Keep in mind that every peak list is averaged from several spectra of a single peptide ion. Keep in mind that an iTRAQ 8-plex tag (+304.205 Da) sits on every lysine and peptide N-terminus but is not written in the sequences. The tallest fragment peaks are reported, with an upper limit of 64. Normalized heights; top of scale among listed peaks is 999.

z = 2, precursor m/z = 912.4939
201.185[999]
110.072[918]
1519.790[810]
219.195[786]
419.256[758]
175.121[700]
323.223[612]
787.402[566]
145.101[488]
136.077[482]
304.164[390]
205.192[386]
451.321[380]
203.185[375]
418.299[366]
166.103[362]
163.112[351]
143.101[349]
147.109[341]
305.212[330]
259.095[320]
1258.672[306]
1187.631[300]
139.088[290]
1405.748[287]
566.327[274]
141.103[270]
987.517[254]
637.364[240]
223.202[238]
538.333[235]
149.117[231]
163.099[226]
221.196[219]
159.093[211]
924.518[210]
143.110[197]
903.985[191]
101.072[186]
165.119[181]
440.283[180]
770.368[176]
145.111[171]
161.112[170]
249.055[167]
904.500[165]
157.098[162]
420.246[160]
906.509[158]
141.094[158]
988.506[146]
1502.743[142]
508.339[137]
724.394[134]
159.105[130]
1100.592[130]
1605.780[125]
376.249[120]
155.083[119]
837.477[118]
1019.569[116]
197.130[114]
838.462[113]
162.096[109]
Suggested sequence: NFASLSLPGLSEER
Confidence: secure, 99%
Lower-ranked matches: none found
Mods: only the fixed ones
Chemical formula: C73[13C]7H130N21[15N]O26
Calculated monoisotopic mass: 1822.9732 Da
Intensity explained: 32%
Source protein: Exopolyphosphatase (ppx, P0AFL6)
Location: 254-267
Protein's organism: Escherichia coli
Fragment ions:
419.26	b1+
175.12	y1+
787.40	y7+
304.16	y2+
305.21	whole tag
1258.67	y12+
1187.63	y11+
1405.75	y13+
566.33	b2+
987.52	y9+
637.36	b3+
538.33	a2+
924.52	b6+
903.99	p-NH3++
770.37	y7-NH3+
904.50	p-NH3++ isotope
906.51	b6-H2O+
988.51	y9+ isotope
724.39	b4+
1100.59	y10+
837.48	b5+
1019.57	b7-H2O+

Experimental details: This sample is of Escherichia coli origin. MS/MS fragmentation: HCD.